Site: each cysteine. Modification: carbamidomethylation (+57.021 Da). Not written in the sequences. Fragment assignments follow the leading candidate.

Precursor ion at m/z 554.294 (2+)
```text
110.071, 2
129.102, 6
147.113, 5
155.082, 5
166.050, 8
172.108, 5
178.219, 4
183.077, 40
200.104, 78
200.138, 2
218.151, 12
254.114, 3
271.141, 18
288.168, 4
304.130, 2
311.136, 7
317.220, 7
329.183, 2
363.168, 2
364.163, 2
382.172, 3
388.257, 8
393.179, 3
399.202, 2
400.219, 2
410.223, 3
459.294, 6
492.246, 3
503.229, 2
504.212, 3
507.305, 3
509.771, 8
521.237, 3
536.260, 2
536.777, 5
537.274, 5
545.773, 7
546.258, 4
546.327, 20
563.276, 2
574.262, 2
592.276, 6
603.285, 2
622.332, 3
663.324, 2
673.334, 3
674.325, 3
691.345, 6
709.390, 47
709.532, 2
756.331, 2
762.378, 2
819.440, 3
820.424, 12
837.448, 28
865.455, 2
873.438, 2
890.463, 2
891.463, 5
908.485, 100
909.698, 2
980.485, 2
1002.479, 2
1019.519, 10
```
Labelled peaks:
129.102 y1-H2O
147.113 y1
172.108 a2
183.077 b2-NH3
200.104 b2
218.151 y2
254.114 b3-NH3
271.141 b3
317.220 y3
329.183 int. SAAV
363.168 int. AQY
382.172 b4-NH3
388.257 y4
393.179 int. YSAA
399.202 b4
410.223 y8-H2O++
459.294 y5
509.771 y10-H2O++
546.327 y6
709.390 y7
819.440 y8-H2O
820.424 y8-NH3
837.448 y8
891.463 y9-NH3
908.485 y9
1019.519 y10-NH3
Peptide: AQAQYSAAVAK (0.99)
Modified residues: none
Chemical formula: C48H78N14O16
Calculated mass: 1106.5720 Da
Matched intensity: 79%
Bond coverage: 9 of 10
Residues whose order the peaks leave open: A1-Q2

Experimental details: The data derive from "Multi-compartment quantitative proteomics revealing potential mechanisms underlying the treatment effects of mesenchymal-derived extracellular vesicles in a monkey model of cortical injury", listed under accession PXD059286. The sample was sourced from Macaca mulatta. Conditions of this sample: material: depleted plasma; health: cortical injury of primary motor cortex; time: 14 days after injury (before second infusion). Cleaved with trypsin. Acquired on Orbitrap Fusion Lumos with HCD.